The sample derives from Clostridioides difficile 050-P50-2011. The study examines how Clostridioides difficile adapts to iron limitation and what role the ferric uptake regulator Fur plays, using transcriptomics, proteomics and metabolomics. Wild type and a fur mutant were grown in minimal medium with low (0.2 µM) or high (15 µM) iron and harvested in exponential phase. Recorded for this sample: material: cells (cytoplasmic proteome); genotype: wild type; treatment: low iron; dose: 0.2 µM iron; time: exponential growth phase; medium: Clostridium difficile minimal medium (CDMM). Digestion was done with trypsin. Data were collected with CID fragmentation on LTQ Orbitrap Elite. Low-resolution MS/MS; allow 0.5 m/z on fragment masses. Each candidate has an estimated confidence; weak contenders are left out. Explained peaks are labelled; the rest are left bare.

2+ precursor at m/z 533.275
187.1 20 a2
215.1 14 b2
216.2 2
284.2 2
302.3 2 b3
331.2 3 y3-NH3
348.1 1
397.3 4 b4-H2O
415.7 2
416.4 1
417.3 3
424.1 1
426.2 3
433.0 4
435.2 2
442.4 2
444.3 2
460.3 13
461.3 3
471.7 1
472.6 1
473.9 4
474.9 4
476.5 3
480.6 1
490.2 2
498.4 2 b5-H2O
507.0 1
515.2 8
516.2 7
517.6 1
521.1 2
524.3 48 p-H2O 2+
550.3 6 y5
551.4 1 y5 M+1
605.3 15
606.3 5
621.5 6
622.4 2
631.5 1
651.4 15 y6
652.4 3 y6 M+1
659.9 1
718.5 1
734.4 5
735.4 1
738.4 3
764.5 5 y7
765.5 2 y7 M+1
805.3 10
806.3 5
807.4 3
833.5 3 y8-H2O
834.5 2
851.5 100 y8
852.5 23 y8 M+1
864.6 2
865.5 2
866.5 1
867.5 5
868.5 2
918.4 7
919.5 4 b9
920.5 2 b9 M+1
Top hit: TISLTDSNSK - 99%
Elemental formula: C43H76N12O19
Monoisotopic mass: 1064.5350 Da
Bonds covered: 5 of 9
Stretches of unproven order: T1-I2, D6-S9